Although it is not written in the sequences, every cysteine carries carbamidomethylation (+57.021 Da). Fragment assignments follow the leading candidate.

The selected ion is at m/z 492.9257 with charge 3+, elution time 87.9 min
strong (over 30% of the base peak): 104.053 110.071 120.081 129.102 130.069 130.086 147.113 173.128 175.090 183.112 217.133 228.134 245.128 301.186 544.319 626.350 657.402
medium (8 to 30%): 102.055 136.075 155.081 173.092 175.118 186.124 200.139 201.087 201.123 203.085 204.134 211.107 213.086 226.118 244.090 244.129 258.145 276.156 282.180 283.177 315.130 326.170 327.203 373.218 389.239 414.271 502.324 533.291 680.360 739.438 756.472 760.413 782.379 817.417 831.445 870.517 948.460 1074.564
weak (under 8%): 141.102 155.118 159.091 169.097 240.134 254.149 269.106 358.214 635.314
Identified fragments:
- 102.055: imm. E
- 104.053: imm. M
- 129.102: y1-H2O
- 130.069: y2-NH3++
- 130.086: y1-NH3
- 147.113: y1
- 175.090: a2
- 203.085: b2
- 258.145: y2-H2O
- 276.156: y2
- 389.239: y3
- 502.324: y4
- 760.413: y6
- 831.445: y7
- 1074.564: y9
Best hit: MATVDKAEELLEK
ID confidence: very strong, 99%
Chemical formula: C63H109N15O23S
Calculated mass: 1475.7541 Da
Precursor error: +0.8 ppm
Intensity explained: 30%
Bond coverage: 8 of 12
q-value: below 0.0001
Residues the ladder does not order: M1-A2, T3-V4, D5-K6

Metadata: The biological material was derived from Glycine max. Leaf protein extracted with a plant total protein kit after methanol/acetone washes, tryptic digestion, shotgun LC-MS/MS on Orbitrap, Mascot search against soybean RefSeq. Experimental condition: material: leaf; setting: growth chamber, vermiculite; time: 28 days after planting. The digest was prepared with trypsin. Run on Q Exactive HF.